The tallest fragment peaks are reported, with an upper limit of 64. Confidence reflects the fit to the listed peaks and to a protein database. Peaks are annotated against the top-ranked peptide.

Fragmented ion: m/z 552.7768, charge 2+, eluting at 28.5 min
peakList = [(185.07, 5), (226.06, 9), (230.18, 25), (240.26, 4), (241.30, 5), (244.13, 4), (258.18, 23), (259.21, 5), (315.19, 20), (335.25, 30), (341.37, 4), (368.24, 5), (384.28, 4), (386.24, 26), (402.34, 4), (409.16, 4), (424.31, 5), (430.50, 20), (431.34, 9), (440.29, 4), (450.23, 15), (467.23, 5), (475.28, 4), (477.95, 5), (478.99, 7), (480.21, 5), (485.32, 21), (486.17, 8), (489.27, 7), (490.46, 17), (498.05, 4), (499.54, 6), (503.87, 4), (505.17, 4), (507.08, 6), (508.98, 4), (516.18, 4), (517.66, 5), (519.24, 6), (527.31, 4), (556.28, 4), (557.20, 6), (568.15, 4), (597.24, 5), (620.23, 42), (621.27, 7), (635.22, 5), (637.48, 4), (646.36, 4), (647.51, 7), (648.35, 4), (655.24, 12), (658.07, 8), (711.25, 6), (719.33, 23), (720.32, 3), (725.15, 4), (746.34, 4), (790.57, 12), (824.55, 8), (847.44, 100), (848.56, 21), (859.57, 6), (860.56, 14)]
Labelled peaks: 335.25 = y2 +C(cam)R, 450.23 = y3 +D, 620.23 = y5 +AV, 719.33 = y6 +V, 790.57 = y7 +A, 847.44 = y8 +G, 258.18 = b3 +GTV, 315.19 = b4 +G, 386.24 = b5 +A, 485.32 = b6 +V, 556.28 = b7 +A, 368.24 = b5-H2O, 467.23 = b6-H2O, 637.48 = b8-H2O, 230.18 = a3, 486.17 = b6 iso1, 621.27 = y5 iso1, 720.32 = y6 iso1, 848.56 = y8 iso1
Peptide matches:
1) GTVGAVAVDC(cam)R [99%]
Mods: carbamidomethylation on C10
Elemental formula: C44H77N15O16S
Backbone bonds with an ion: 7 of 10
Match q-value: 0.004
Observed mass: 1103.539 Da
Specificity: one end was not made by the enzyme
Residues whose order the peaks leave open: G1-V3, C10-R11

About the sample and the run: The sample comes from Sus scrofa domesticus. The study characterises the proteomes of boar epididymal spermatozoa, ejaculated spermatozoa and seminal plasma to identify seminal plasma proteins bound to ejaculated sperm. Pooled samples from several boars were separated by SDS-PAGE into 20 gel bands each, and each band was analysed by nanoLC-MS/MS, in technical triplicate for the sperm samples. Sample conditions: strain: Pietrain; material: epididymal spermatozoa; health: mature fertile; fraction: gel band 17; extract: SDS extraction, SDS-PAGE in-gel tryptic digest. Proteins were proteolysed with trypsin. The measurements used LTQ Orbitrap Velos as the mass spectrometer and CID for fragmentation. Fragment tolerance: 0.5 m/z.